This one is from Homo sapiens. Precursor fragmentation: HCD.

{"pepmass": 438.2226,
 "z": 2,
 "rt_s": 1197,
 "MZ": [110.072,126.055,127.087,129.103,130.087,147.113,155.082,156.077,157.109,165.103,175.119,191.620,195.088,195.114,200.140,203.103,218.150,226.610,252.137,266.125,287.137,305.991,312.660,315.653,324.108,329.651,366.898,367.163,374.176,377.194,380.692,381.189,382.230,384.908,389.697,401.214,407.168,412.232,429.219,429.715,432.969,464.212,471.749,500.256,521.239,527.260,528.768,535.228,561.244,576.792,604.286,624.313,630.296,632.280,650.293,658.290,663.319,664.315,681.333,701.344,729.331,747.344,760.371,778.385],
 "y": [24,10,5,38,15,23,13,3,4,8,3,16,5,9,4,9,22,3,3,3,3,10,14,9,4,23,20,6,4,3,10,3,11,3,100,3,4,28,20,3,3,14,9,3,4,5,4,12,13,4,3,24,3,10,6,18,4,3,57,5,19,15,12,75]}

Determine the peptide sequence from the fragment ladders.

Precursor neutral mass is 874.431 Da (m/z 438.2226, charge state 2+).

y series, C-terminal residue first, counted from water plus a proton (19.018):
y1 147.113: +128.095 = K
y2 218.150: +71.037 = A
y4 412.232: +194.082 = a gap that may be G + H (this step gives no order)
y5 527.260: +115.028 = D
y6 624.313: +97.053 = P
y7 681.333: +57.020 = G
y8 778.385: +97.052 = P
Mass difference, last y ion to MH+: 97.05 = P

b ions in order from the N-terminus, measured from a proton (1.007):
b2 195.114: +194.107 = a gap consistent with P + P
b3 252.137: +57.023 = G
b5 464.212: +212.075 = a gap that may be D + P (this step gives no order)
b6 521.239: +57.027 = G
b7 658.290: +137.051 = H
b8 729.331: +71.041 = A
From the last b ion up to MH+ less water: 128.10 = K

The match is the peptide PPGPDGHAK. Its calculated mass is 874.430 Da.

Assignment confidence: high, 99%
Ion assignments: 389.697 [y8++]; 778.385 [y8]; 681.333 [y7]; 129.103 [y1-H2O]; 412.232 [y4]; 110.072 [Imm-H]; 624.313 [y6]; 147.113 [y1]; 329.651 [b7++]; 218.150 [y2]; 429.219 [prec-H2O++]; 729.331 [b8]; 658.290 [b7]; 130.087 [y1-NH3]; 312.660 [y6++]; 464.212 [b5]; 561.244 [internal PGPDGH]; 155.082 [internal PG]; 760.371 [y8-H2O]; 380.692 [y8-H2O++]; 195.114 [b2]; 367.163 [internal PGPD]; 527.260 [y5]; 195.088 [internal GH]; 127.087 [internal PG-CO]; 200.140 [y2-H2O]; 407.168 [internal PDGH]; 663.319 [y7-H2O]; 521.239 [b6]; 252.137 [b3]; 381.189 [y8-NH3++]; 429.715 [prec-NH3++]; 266.125 [internal GHA]; 664.315 [y7-NH3]